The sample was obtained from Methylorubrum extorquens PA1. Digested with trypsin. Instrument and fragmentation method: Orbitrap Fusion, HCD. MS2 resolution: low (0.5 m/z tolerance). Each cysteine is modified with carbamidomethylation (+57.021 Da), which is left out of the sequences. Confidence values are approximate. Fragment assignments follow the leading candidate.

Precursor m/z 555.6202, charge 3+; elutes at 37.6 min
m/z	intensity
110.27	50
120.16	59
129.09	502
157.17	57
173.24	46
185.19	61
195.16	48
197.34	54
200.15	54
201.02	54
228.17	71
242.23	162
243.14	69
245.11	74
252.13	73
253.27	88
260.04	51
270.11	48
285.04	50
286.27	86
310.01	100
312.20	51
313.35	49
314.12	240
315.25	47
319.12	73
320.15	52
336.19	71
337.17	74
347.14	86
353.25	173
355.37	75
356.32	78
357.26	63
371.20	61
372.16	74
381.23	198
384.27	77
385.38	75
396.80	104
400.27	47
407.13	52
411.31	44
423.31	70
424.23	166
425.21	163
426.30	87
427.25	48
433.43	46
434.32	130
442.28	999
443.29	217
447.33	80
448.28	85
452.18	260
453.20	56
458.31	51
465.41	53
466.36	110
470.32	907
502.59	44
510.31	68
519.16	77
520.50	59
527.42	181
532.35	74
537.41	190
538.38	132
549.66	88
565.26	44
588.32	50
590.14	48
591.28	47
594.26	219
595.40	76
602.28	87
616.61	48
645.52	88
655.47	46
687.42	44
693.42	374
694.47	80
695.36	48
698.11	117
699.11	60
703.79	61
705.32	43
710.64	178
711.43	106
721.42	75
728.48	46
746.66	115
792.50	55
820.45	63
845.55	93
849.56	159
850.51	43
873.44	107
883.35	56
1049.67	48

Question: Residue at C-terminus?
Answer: K, that is, lysine.

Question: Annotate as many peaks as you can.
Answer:
b4-17: 470.32
y1-18: 129.09
y5: 693.42
y4: 594.26
b10-18(2+): 527.42
y7: 849.56
b8: 873.44
y6(2+): 396.80
y2: 310.01
p-18(3+): 549.66
y5(2+): 347.14
y5 13C: 694.47
y3: 447.33
b3: 356.32
y4 13C: 595.40
b2: 228.17
imm F: 120.16
y6: 792.50
y9: 1049.67
y11(2+): 655.47
b6: 687.42
y7 13C: 850.51

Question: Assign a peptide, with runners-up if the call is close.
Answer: {"VKQMEAEGVVFHYK": "99%"}

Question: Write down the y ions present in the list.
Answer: y2, y3, y4, y5, y6, y7, y9 and y11.

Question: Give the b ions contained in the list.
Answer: b2, b3, b6 and b8.